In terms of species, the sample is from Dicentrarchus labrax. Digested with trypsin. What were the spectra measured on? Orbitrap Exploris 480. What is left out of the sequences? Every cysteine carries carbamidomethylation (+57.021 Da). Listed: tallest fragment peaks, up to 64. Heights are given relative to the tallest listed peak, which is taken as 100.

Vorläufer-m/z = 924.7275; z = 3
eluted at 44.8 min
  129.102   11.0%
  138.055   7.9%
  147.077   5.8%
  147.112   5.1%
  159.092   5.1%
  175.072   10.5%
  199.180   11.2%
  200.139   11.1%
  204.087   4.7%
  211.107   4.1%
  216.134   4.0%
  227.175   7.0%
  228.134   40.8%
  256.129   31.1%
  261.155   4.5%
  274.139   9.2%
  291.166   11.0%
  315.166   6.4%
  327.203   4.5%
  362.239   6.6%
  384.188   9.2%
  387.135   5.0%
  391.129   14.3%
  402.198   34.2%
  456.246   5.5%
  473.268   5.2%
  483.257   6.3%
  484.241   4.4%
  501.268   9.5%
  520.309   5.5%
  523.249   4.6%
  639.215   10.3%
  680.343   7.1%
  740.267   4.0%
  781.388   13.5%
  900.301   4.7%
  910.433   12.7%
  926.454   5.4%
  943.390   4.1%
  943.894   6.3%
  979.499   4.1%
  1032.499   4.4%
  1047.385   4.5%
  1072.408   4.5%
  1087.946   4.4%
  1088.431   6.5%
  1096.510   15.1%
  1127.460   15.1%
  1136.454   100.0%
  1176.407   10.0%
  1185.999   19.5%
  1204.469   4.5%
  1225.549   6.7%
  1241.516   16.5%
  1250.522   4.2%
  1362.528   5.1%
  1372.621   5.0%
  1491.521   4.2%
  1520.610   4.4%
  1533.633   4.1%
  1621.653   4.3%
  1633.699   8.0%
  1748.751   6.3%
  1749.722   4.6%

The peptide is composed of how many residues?
It contains 23 residues.

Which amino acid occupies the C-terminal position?
K (lysine).

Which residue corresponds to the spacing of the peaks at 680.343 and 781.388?
A gap of 101.045 fits threonine (T), residue mass 101.048.

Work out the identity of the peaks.
147.11,y1 +K
362.24,y3 +SK
520.31,y5 +SA
680.34,y6 +C
781.39,y7 +T
910.43,y8 +E
1096.51,y9 +W
1225.55,y10 +E
1372.62,y11 +F
1633.70,y13 +TC
1748.75,y14 +D
943.39,y15++ +H
1087.95,y17++ +CE
1136.45,y18++ +P
1186.00,y19++ +V
175.07,b2 +SS
274.14,b3 +V
402.20,b4 +Q
501.27,b5 +V
129.10,y1-H2O
1127.46,y18-H2O++
1241.52,y20-NH3++
256.13,b3-H2O
384.19,b4-H2O
483.26,b5-H2O
484.24,b5-NH3
147.08,a2
200.14,internal-VQ-CO
216.13,internal-SK
228.13,internal-VQ
315.17,internal-SVQ
327.20,internal-VQV
387.14,internal-PCE
391.13,internal-ETC
639.22,internal-PCEHD
740.27,internal-PCEHDT
159.09,imm. W
943.89,y15++ iso1

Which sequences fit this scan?
SSVQVPCEHDTCFEWETCSASKK [high]

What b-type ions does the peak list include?
b2, b3, b4 and b5.